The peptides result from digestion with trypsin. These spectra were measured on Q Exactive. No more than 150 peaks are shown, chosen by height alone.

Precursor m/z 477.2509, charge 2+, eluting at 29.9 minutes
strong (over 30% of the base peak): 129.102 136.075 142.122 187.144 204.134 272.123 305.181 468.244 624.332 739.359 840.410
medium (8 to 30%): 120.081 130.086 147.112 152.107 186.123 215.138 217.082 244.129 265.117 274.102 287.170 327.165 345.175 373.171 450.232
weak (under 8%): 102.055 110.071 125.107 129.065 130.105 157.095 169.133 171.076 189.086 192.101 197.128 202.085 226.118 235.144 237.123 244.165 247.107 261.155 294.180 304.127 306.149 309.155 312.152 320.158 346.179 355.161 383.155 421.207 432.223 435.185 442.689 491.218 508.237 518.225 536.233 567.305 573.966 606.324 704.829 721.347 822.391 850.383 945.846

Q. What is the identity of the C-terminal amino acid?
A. K, that is, lysine.

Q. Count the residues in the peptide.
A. The peptide has 9 residues.

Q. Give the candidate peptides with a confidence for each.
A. ITDGVYTGK
Estimated confidence: almost certain, 99%

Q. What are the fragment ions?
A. y1+ 147.112 | y2+ 204.134 | y3+ 305.181 | y4+ 468.244 | y6+ 624.332 | y7+ 739.359 | y8+ 840.410 | b2+ 215.138 | y1-H2O+ 129.102 | y1-NH3+ 130.086 | y2-H2O+ 186.123 | y3-H2O+ 287.170 | y4-H2O+ 450.232 | y6-H2O+ 606.324 | y7-H2O+ 721.347 | y8-H2O+ 822.391 | b2-H2O+ 197.128 | b3-H2O+ 312.152 | a2+ 187.144 | internal-GV 157.095 | internal-TD-CO 189.086 | internal-TD 217.082 | internal-YT-CO 237.123 | internal-YT-H2O 247.107 | internal-YT 265.117 | internal-DGV 272.123 | internal-TDG 274.102 | internal-GVY 320.158 | internal-TDGV 373.171 | internal-GVYT 421.207 | internal-DGVY 435.185 | imm. Y 136.075 | y1-H2O+ isotope 130.105

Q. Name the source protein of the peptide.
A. Nicotinate phosphoribosyltransferase (HMPREF9195_00319, A0AA87TFJ3, Treponema medium), residues 414 to 422.

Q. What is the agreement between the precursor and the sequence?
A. Referenced to the computed m/z of 477.2506, the error is +0.7 ppm.